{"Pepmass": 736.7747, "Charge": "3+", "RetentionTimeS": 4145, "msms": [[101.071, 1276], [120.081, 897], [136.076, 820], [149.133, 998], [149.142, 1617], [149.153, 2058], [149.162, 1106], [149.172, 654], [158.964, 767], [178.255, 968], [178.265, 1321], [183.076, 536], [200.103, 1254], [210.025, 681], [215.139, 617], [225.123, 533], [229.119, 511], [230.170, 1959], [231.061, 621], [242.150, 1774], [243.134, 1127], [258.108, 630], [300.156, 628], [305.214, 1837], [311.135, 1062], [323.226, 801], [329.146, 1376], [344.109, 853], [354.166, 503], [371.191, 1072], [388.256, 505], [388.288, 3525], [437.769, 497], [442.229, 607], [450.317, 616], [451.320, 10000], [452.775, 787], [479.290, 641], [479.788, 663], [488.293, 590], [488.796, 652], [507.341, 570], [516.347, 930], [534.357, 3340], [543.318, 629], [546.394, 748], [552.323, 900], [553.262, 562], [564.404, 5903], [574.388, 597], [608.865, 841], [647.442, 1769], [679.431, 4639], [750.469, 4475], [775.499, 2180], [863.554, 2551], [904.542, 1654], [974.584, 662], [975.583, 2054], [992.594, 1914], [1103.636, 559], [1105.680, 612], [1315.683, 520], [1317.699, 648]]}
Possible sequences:
  TK[TMTpro]LQEAQLELADIK[TMTpro] - 0.99
Elemental formula: C86[13C]14H172N20[15N]4O30
Calculated mass: 2207.3022 Da
Precursor mass error: +0.0 ppm
Matched intensity: 72%
Backbone bonds with an ion: 12 of 13
Protein's organism: Mus musculus
Neutral mass: 2207.302 Da
Assigned peaks: {"y1": 451.320, "y2": 564.404, "y3": 679.431, "y4": 750.469, "b2": 534.357, "y5": 863.554, "b4": 775.499, "b6": 975.583, "y6": 992.594, "intact tag": 305.214, "internal-LQ": 242.150, "b3": 647.442, "b5": 904.542, "internal-QEA": 329.146, "Imm-Q": 101.071, "internal-AQ": 200.103, "internal-LE": 243.134, "internal-LQE": 371.191, "internal-QEA-H2O": 311.135, "b2-H2O": 516.347, "b7++": 552.323, "b8++": 608.865, "b5++": 452.775, "y2-H2O": 546.394, "b6-H2O++ iso1": 479.788, "y6-H2O": 974.584, "b6++ iso1": 488.796, "b6-H2O++": 479.290, "internal-QE": 258.108, "b7-H2O++": 543.318, "internal-LAD": 300.156, "internal-LE-CO": 215.139, "y7": 1105.680, "internal-LQEA": 442.229, "b6++": 488.293, "b7": 1103.636, "internal-LE-H2O": 225.123, "internal-DI": 229.119, "b4++": 388.256}

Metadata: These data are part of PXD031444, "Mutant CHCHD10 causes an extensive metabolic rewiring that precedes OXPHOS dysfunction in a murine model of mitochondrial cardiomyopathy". Sample source (organism): Mus musculus. Sample conditions: material: heart. Digestion enzyme: trypsin. The instrument was Orbitrap Fusion Lumos, and the fragmentation method was HCD.